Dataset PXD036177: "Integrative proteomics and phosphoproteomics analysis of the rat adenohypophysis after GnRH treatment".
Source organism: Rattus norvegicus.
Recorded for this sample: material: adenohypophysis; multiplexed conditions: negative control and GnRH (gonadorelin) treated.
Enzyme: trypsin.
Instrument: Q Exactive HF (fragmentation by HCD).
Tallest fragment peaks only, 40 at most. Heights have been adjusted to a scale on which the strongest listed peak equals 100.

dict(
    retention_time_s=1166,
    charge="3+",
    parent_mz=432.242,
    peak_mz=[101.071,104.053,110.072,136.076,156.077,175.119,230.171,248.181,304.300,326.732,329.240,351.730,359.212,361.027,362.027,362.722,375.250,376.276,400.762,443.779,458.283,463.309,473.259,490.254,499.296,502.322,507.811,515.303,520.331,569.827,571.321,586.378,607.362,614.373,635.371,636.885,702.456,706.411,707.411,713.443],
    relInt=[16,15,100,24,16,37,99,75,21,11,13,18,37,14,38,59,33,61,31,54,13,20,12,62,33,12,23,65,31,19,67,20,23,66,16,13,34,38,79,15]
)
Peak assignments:
376.276	y1+ +K(+229.16)
463.309	y2+ +S
520.331	y3+ +G
607.362	y4+ +S
359.212	b1+ +(+229.16)-E
490.254	b2+ +M
502.322	y3-H2O+
104.053	immonium M
230.171	cleaved tag
Call: (+229.16)-EMPTSGSK(+229.16) (very strong)
Modifications: a TMT 6/10/11-plex tag on the N-terminus and a TMT 6/10/11-plex tag on K8
Formula: C49[13C]8H97N11[15N]2O18S
Monoisotopic mass: 1293.7004 Da
Measured neutral mass: 1293.704 Da
Order not shown by the fragments: P3-T4